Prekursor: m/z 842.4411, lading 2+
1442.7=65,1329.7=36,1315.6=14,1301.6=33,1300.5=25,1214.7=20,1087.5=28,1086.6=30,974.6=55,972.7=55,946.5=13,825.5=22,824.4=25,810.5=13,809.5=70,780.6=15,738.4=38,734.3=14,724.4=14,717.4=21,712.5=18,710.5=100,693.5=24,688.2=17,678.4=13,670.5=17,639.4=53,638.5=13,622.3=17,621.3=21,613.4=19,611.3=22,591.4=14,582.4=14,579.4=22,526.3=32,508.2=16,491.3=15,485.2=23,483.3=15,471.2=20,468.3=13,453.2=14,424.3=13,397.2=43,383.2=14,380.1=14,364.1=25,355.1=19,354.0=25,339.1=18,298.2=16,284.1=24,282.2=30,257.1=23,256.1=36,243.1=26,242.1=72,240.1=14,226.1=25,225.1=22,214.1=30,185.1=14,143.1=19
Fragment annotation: 397.2 is y3+, 526.3 is y4+, 639.4 is y5+, 738.4 is y6+, 809.5 is y7+, 972.7 is y8+, 1214.7 is y10+, 1329.7 is y11+, 1442.7 is y12+, 242.1 is b2+, 712.5 is b6+, 946.5 is b8+, 508.2 is y4-H2O+, 621.3 is y5-H2O+, 225.1 is b2-NH3+, 453.2 is b4-NH3+, 214.1 is a2+, 810.5 is y7+ isotope
Hits:
* LQLDNQYAVLENQK[+8.0142]	99%
Mods: a heavy SILAC label on K14
Elemental formula: C67[13C]6H118N18[15N]2O25
Error: -2.5 ppm
Explained intensity: 38%
Bonds covered: 9 of 13
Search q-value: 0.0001
Protein match: Protein CDV3 homolog (CDV3, Q9UKY7)
Protein's organism: Homo sapiens

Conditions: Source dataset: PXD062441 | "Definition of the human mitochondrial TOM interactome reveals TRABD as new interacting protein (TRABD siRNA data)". In terms of species, the sample is from Homo sapiens. The sample: strain: HEK293 Flp-In T-REx; material: whole cell lysate; medium: SILAC DMEM high glucose with 10% dialyzed FBS; time: 72 h after siRNA transfection; silac mix: TRABD siRNA versus non-targeting siRNA. The proteins were cleaved with trypsin. Instrument: Orbitrap Ascend (fragmentation by HCD). Low-resolution MS/MS; allow 0.5 m/z on fragment masses.